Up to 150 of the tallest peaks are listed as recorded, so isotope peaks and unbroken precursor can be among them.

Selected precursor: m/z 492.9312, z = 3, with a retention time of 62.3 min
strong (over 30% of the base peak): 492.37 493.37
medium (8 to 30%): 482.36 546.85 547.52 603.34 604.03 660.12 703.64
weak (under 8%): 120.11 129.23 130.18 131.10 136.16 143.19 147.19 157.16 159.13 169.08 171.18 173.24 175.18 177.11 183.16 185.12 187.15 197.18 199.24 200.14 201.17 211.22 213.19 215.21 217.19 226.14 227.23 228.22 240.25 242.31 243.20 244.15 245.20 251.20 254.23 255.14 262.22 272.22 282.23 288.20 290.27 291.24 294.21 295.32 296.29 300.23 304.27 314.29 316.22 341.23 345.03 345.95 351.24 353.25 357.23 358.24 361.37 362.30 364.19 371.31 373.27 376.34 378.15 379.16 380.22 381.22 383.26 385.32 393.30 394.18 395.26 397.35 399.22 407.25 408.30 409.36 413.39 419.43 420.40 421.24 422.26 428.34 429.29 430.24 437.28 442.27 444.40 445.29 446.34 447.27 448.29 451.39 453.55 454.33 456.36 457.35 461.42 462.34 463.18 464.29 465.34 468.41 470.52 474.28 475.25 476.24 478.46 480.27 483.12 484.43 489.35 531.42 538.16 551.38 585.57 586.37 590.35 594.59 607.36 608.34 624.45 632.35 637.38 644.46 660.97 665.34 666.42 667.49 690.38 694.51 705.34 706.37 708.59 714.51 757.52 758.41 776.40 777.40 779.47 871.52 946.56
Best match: ASILEGLADEFRR
Chance of being right: 99%
Competing matches: none found
Modified residues: none
Chemical formula: C64H105N19O21
Calculated monoisotopic mass: 1475.7732 Da
Precursor error: -1.0 ppm
Cleavages seen: 8 of 12
Measured neutral mass: 1475.772 Da
Residues the ladder does not order: G6-D9, F11-R12
Peaks accounted for: 120.11 imm F, 159.13 b2, 175.18 y1, 254.23 b3-H2O, 272.22 b3, 304.27 y4++, 385.32 b4, 478.46 y3, 482.36 y8++, 546.85 y9++, 603.34 y10++, 607.36 y4, 608.34 y4 13C, 660.12 y11++, 666.42 b7-H2O, 667.49 b7-H2O 13C, 703.64 y12++, 705.34 y5-NH3, 706.37 y5-NH3 13C

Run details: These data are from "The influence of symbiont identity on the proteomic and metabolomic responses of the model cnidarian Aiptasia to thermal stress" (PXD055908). Sampled organism(s): Exaiptasia diaphana. Recorded for this sample: material: host tissue fraction (symbionts removed). The proteins underwent trypsin digestion. Peptides were fragmented with HCD and the spectra were recorded on Orbitrap Fusion Lumos. Fragments were measured at unit resolution, so match them within 0.5 m/z.